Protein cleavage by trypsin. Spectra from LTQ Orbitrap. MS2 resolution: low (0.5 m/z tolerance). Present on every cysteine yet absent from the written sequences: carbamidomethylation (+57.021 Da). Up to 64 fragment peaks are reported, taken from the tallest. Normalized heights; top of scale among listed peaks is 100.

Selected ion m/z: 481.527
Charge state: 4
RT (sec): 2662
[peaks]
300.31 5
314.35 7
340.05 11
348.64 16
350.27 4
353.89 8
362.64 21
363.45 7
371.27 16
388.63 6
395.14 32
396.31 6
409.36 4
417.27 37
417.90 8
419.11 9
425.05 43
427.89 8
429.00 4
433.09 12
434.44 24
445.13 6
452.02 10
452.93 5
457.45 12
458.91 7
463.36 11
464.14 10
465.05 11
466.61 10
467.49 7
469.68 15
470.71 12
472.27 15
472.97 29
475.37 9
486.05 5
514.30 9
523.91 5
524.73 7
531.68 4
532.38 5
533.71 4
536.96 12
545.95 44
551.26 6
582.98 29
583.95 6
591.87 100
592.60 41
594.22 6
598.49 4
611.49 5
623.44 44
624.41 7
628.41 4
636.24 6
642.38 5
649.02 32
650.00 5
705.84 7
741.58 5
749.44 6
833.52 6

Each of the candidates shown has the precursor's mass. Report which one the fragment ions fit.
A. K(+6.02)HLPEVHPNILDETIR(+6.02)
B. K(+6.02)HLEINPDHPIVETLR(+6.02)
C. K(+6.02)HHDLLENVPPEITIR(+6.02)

Which one? B, K(+6.02)HLEINPDHPIVETLR(+6.02). Ion matches (b and y): 10 for A, 21 for B and 5 for C.

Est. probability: 99%
Annotated peaks:
- b6++, 371.27
- y3, 395.14
- y3 isotope, 396.31
- y7++, 417.27
- y11+++, 433.09
- b11+++, 434.44
- b4, 514.30
- b9-H2O++, 536.96
- b9++, 545.95
- y10-H2O++, 582.98
- y10++, 591.87
- y5, 623.44
- y5 isotope, 624.41
- y11++, 649.02
- b6, 741.58
- y7, 833.52